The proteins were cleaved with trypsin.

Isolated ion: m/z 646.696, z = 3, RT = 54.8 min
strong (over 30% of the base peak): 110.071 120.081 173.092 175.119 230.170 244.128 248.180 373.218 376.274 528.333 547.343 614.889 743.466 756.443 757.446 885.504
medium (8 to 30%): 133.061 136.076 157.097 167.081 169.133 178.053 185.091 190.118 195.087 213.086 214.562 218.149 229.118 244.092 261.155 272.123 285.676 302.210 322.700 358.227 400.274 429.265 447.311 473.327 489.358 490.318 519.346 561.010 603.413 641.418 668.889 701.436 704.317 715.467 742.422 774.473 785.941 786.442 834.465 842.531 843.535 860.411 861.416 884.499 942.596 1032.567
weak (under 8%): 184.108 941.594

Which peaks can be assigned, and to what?
imm H: 110.07
imm F: 120.08
y1: 175.12
tag ion: 230.17
internal-GVS: 244.13
y3: 373.22
b2: 400.27
a3: 519.35
b3: 547.34
y6: 704.32
a5: 715.47
b5: 743.47
b6: 842.53
b6 M+1: 843.54
y8: 860.41
b7: 941.59

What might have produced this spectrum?
[TMT6plex]-LGFPVVVHGVSEDPTR - very strong

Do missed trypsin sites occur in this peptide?
It has none.

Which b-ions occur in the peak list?
b2, b3, b5, b6 and b7.

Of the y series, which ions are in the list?
y1, y3, y6 and y8.